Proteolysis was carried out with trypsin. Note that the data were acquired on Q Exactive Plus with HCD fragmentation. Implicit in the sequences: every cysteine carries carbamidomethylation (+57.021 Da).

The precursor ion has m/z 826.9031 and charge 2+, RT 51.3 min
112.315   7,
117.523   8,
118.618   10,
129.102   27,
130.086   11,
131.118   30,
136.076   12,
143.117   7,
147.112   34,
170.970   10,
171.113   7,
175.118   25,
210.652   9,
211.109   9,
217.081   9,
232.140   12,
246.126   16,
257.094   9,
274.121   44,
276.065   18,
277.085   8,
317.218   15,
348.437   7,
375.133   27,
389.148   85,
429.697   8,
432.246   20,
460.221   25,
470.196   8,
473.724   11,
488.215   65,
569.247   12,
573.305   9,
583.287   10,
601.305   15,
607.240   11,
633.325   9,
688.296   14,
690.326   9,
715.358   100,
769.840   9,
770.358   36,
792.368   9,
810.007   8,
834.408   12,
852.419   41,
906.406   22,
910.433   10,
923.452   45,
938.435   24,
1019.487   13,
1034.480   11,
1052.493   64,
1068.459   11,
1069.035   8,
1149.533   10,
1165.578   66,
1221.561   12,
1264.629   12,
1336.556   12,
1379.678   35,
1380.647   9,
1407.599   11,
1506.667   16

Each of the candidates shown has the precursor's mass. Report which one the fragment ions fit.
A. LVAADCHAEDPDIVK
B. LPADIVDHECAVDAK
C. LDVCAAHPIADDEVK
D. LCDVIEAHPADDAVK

It is D, LCDVIEAHPADDAVK. b and y ion matches: 4 for A, 6 for B, 7 for C and 20 for D.

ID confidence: 0.99
What each peak is: 129.10 y1-H2O; 130.09 y1-NH3; 143.12 internal-AV-CO; 147.11 y1; 171.11 internal-AV; 246.13 a2; 274.12 b2; 276.07 internal-CD; 317.22 y3; 375.13 internal-CDV; 389.15 b3; 432.25 y4; 460.22 a4; 488.22 b4; 573.31 a5; 583.29 y11(2+); 601.31 b5; 715.36 y7; 770.36 y14(2+); 834.41 y8-H2O; 852.42 y8; 923.45 y9; 938.44 b8; 1034.48 y10-H2O; 1052.49 y10; 1165.58 y11; 1221.56 b11; 1264.63 y12; 1379.68 y13; 1407.60 b13; 1506.67 b14